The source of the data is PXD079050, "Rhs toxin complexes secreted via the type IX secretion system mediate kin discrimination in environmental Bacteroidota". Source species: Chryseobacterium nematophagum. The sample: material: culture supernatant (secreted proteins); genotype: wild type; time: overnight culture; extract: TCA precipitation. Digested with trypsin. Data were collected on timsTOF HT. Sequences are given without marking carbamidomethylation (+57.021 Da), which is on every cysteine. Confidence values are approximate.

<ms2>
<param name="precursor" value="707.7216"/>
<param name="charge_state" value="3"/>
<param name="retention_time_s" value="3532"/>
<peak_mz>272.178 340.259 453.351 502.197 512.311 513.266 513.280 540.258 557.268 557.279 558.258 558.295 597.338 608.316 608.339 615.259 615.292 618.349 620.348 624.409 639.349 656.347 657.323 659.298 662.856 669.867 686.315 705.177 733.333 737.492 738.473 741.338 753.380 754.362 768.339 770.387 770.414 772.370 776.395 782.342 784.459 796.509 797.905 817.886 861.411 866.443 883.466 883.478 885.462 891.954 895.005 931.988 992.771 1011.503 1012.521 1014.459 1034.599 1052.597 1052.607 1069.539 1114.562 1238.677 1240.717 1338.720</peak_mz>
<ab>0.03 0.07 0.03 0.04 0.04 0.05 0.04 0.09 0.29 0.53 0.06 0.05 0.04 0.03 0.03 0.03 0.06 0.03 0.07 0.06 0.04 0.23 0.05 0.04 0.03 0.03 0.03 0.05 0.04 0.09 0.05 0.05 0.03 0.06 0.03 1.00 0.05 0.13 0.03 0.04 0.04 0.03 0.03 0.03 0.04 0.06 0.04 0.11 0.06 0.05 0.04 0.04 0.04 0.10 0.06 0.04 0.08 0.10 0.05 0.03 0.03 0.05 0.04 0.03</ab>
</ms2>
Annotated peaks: 557.279: y5; 656.347: y6 +V; 770.387: y7 +N; 883.478: y8 +I; 1069.539: y9 +W; 340.259: b3 +III; 453.351: b4 +L; 624.409: b6 +GN; 737.492: b7 +L; 1052.607: b11; 1238.677: b12 +W; 540.258: y5-NH3; 866.443: y8-NH3; 1034.599: b11-H2O; 513.280: internal WINV
Assignment: IIILGNLGGSNWINVPNNGR [probable]
Intensity explained: 50%
Order not fixed by the main ion series: G5-N6, G8-N11, P16-R20